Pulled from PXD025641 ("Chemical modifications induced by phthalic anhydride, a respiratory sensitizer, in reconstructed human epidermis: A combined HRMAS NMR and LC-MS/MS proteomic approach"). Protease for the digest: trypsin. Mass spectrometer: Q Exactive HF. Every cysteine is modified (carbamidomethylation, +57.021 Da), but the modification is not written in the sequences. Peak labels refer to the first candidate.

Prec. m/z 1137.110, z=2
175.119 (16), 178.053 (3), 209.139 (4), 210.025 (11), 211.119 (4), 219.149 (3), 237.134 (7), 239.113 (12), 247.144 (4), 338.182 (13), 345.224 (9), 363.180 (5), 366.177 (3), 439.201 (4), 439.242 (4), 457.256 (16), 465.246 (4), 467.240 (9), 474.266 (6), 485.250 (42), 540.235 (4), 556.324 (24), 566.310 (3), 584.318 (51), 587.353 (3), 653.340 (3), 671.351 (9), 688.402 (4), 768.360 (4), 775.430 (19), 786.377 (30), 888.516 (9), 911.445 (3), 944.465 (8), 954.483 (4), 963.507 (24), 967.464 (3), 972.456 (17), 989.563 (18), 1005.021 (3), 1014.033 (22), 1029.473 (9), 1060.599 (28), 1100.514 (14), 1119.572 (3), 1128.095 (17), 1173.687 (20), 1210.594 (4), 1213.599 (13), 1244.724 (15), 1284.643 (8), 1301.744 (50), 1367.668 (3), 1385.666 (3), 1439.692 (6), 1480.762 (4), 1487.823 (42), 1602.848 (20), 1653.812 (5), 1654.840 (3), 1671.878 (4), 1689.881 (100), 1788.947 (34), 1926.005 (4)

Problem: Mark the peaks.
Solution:
175.12: y1
209.14: int HV-CO
211.12: int TH-CO
219.15: a2
237.13: int HV
239.11: int TH
247.14: b2
338.18: int VTH
345.22: y3
457.26: a4
467.24: b4-H2O
474.27: y4
485.25: b4
556.32: a5
566.31: b5-H2O
584.32: b5
587.35: y5
653.34: b6-H2O
671.35: b6
688.40: y6
768.36: b7-H2O
775.43: y7
786.38: b7
888.52: y8
944.47: a8
963.51: y18^2
972.46: b8
989.56: y9
1005.02: y19-H2O^2
1014.03: y19^2
1029.47: b9
1060.60: y10
1100.51: b10
1128.10: precursor-H2O^2
1173.69: y11
1213.60: b11
1244.72: y12
1284.64: b12
1301.74: y13
1367.67: b13-H2O
1480.76: b14-H2O
1487.82: y14
1602.85: y15
1671.88: y16-H2O
1689.88: y16
1788.95: y17
1926.01: y18

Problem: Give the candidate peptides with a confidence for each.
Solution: {"FVTHVSDWGALATISTLEAVR": "fairly high, 90%"}

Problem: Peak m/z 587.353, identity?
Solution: The annotation at m/z 587.353 is y5, which stands for the last 5 residues (LEAVR), charge 1+.

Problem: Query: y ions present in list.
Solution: y1, y3, y4, y5, y6, y7, y8, y9, y10, y11, y12, y13, y14, y15, y16, y17, y18 and y19.